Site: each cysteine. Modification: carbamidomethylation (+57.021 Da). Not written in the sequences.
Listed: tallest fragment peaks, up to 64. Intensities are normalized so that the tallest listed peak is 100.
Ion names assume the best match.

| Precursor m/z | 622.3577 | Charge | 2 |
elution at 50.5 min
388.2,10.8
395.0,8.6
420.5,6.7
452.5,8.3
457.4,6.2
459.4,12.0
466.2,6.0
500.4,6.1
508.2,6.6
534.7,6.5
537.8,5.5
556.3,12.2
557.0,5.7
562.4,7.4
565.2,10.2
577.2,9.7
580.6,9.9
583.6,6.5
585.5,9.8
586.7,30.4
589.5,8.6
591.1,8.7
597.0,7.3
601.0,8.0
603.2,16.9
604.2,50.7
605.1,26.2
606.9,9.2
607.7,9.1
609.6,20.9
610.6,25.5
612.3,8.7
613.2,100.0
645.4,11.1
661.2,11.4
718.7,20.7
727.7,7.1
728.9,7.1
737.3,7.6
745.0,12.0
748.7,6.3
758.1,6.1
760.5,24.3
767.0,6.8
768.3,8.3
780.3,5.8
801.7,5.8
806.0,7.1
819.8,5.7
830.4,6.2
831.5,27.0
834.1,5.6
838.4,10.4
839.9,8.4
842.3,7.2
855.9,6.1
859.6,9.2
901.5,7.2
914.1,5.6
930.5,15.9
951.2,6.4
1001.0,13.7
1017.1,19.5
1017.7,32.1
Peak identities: 388.2 = y3 +LQK | 459.4 = y4 +A | 645.4 = y5 +W | 760.5 = y6 +D | 831.5 = y7 +A | 930.5 = y8 +V | 1017.7 = y9 +S | 838.4 = b8-H2O | 613.2 = p-H2O++
Proposed peptide: LLSVADWALQK
Conf.: 99%
Modifications: none
Elemental formula: C58H94N14O16
Calculated mass: 1242.6972 Da
Intensity explained: 30%
Backbone bonds with an ion: 7 of 10
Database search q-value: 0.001

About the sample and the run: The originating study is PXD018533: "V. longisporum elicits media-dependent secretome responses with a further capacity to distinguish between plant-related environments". The biological source of the sample is Verticillium longisporum. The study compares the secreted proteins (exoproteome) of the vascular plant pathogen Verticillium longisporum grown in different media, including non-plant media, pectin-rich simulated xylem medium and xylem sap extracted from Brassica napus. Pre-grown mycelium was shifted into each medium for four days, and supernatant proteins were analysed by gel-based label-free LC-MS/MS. Proteins were digested with trypsin. Instrument: LTQ Orbitrap Velos; fragmentation: CID. The fragment scans are low resolution (about ±0.5 m/z).